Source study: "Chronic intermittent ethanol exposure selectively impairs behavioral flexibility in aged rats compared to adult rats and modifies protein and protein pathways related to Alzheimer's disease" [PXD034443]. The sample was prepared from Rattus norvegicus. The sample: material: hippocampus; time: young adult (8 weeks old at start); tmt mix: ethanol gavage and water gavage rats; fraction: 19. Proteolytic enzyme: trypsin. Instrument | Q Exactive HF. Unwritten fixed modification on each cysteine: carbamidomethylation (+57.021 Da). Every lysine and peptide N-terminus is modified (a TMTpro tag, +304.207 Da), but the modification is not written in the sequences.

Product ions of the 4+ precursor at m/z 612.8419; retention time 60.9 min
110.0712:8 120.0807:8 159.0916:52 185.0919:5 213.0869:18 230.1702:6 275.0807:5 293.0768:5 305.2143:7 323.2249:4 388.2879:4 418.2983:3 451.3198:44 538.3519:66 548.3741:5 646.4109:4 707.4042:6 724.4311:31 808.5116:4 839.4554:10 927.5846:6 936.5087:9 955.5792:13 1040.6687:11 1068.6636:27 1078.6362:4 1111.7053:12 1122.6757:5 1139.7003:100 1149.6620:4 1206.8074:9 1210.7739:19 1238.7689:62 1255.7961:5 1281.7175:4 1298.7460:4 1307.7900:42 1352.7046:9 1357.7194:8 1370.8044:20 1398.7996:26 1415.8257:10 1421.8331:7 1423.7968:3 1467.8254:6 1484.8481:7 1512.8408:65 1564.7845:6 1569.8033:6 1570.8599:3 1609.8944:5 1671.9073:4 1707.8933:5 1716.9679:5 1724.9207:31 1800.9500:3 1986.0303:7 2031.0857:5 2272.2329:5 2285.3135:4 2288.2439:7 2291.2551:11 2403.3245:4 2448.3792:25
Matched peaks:
b7	1139.70
y2	538.35
b10	1512.84
b8	1238.77
imm. W	159.09
y1	451.32
y3	724.43
b12	1724.92
b6	1068.66
b9	1398.80
a9	1370.80
a8	1210.77
int(PD)	213.09
b5	955.58
a7	1111.71
a6	1040.67
y4	839.46
y5	936.51
imm. F	120.08
imm. H	110.07
a10	1484.85
intact tag	305.21
a5	927.58
y3-NH3	707.40
int(CN)	275.08
b7-NH3	1122.68
b11	1609.89
b12-NH3	1707.89
int(PD-CO)	185.09
b4	808.51
b1	418.30
Candidate: LRPHFLAVCNPDWSK
Chance of being right: 99%
Modifications: only the fixed ones
Molecular formula: C100[13C]14H176N26[15N]4O27S
Error: -0.3 ppm
Bonds covered: 12 of 14
Source protein: Phospholipid phosphatase 1 (Plpp1, O08564)
Location: 126-140